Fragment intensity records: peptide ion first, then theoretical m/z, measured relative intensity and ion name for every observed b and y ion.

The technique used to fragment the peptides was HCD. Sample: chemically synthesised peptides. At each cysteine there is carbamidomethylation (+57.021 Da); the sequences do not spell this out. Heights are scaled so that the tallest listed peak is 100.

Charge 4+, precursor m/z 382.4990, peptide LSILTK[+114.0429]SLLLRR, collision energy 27
175.119 : 4.00% <y1>, 201.123 : 16.00% <b2>
314.207 : 3.00% <b3>, 335.740 : 2.00% <y5^2>
367.568 : 4.00% <y8^3>, 379.256 : 20.00% <y6^2>
405.263 : 10.00% <y9^3>, 442.958 : 2.00% <y10^3>
471.968 : 2.00% <y11^3>, 500.325 : 13.00% <y7^2>
542.342 : 3.00% <b9^2>, 550.849 : 52.98% <y8^2>
598.884 : 9.00% <b10^2>, 607.391 : 100.00% <y9^2>
663.933 : 1.00% <y10^2>

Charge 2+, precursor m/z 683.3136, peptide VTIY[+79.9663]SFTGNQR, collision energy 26
175.119 : 5.00% <y1>, 201.123 : 22.00% <b2>
303.178 : 5.00% <y2>, 314.207 : 3.00% <b3>
417.220 : 5.00% <y3>, 474.242 : 34.01% <y4>
526.714 : 2.00% <y8^2>, 557.237 : 17.00% <b4>
575.290 : 30.00% <y5>, 583.255 : 100.00% <y9^2>
633.779 : 33.01% <y10^2>, 644.269 : 3.00% <b5>
722.358 : 22.00% <y6>, 809.390 : 52.00% <y7>
892.385 : 2.00% <b7>, 1052.420 : 70.02% <y8>
1063.450 : 1.00% <b9>, 1165.504 : 26.00% <y9>
1191.508 : 1.00% <b10>, 1266.551 : 3.00% <y10>

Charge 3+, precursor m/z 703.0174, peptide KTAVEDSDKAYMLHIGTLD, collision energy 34
134.045 : 57.15% <y1>, 230.150 : 42.85% <b2>
247.129 : 100.00% <y2>, 301.187 : 21.43% <b3>
348.177 : 7.14% <y3>, 400.255 : 35.70% <b4>
405.198 : 14.29% <y4>, 518.282 : 35.70% <y5>
523.262 : 28.57% <b10^2>, 529.298 : 21.43% <b5>
604.793 : 7.14% <b11^2>, 631.334 : 14.29% <y11^2>
644.325 : 35.70% <b6>, 655.341 : 71.40% <y6>
670.314 : 7.14% <b12^2>, 688.848 : 7.14% <y12^2>
726.856 : 21.43% <b13^2>, 731.357 : 35.70% <b7>
732.364 : 14.29% <y13^2>, 768.425 : 21.43% <y7>
795.385 : 42.85% <b14^2>, 846.384 : 57.15% <b8>
854.398 : 14.29% <y15^2>, 899.466 : 28.57% <y8>
930.962 : 7.14% <b17^2>, 939.451 : 21.43% <y17^2>
974.479 : 14.29% <b9>, 989.975 : 21.43% <y18^2>
1062.529 : 35.70% <y9>, 1133.566 : 21.43% <y10>

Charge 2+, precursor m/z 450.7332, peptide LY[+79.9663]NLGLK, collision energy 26
147.113 : 39.99% <y1>, 260.197 : 12.00% <y2>
317.218 : 34.01% <y3>, 357.121 : 32.01% <b2>
430.302 : 16.00% <y4>, 471.164 : 35.01% <b3>
544.345 : 52.00% <y5>, 584.248 : 8.00% <b4>
641.269 : 18.99% <b5>, 754.354 : 5.00% <b6>
787.375 : 100.00% <y6>

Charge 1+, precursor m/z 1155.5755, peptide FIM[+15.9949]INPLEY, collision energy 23
408.195 : 25.00% <b3>, 521.261 : 56.01% <y4>
635.322 : 100.00% <b5>, 732.375 : 8.00% <b6>
748.388 : 6.00% <y6>, 845.459 : 29.00% <b7>
895.423 : 7.00% <y7>, 974.502 : 75.00% <b8>

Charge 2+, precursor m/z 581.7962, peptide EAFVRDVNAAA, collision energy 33
161.092 : 85.01% <y2>, 201.087 : 50.00% <b2>
232.129 : 9.00% <y3>, 348.155 : 14.00% <b3>
409.214 : 4.00% <b7^2>, 445.241 : 2.00% <y5>
447.224 : 2.00% <b4>, 466.235 : 50.00% <b8^2>
501.754 : 30.00% <b9^2>, 537.272 : 4.00% <b10^2>
603.325 : 11.00% <b5>, 716.369 : 18.01% <y7>
718.352 : 18.01% <b6>, 815.437 : 21.00% <y8>
817.420 : 36.01% <b7>, 931.463 : 97.02% <b8>
962.505 : 36.01% <y9>, 1002.500 : 100.00% <b9>
1033.542 : 3.00% <y10>, 1073.537 : 10.00% <b10>

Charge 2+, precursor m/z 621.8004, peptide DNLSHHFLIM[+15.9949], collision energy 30
166.053 : 100.00% <y1>, 230.077 : 46.00% <b2>
279.137 : 71.00% <y2>, 343.161 : 6.00% <b3>
352.659 : 1.00% <b6^2>, 392.221 : 5.00% <y3>
407.207 : 1.00% <y6^2>, 426.193 : 37.99% <b7^2>
430.193 : 2.00% <b4>, 450.723 : 1.00% <y7^2>
482.735 : 56.98% <b8^2>, 507.266 : 8.00% <y8^2>
539.277 : 22.00% <b9^2>, 564.287 : 5.00% <y9^2>
567.252 : 8.00% <b5>, 704.311 : 26.00% <b6>
813.408 : 7.00% <y6>, 851.379 : 37.01% <b7>
900.440 : 20.00% <y7>, 964.464 : 58.98% <b8>
1013.524 : 8.00% <y8>, 1077.548 : 26.00% <b9>

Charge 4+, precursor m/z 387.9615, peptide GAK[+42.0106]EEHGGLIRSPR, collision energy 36
129.066 : 13.00% <b2>, 175.119 : 16.00% <y1>
299.171 : 5.00% <b3>, 314.698 : 3.00% <y5^2>
331.530 : 32.01% <y9^3>, 359.204 : 16.00% <y3>
371.240 : 1.00% <y6^2>, 399.751 : 10.00% <y7^2>
417.558 : 1.00% <y11^3>, 428.262 : 100.00% <y8^2>
474.260 : 11.00% <y12^3>, 496.791 : 58.98% <y9^2>
515.305 : 1.00% <y4>, 561.312 : 36.01% <y10^2>
595.817 : 1.00% <b11^2>, 625.834 : 38.99% <y11^2>
798.494 : 1.00% <y7>, 855.516 : 5.00% <y8>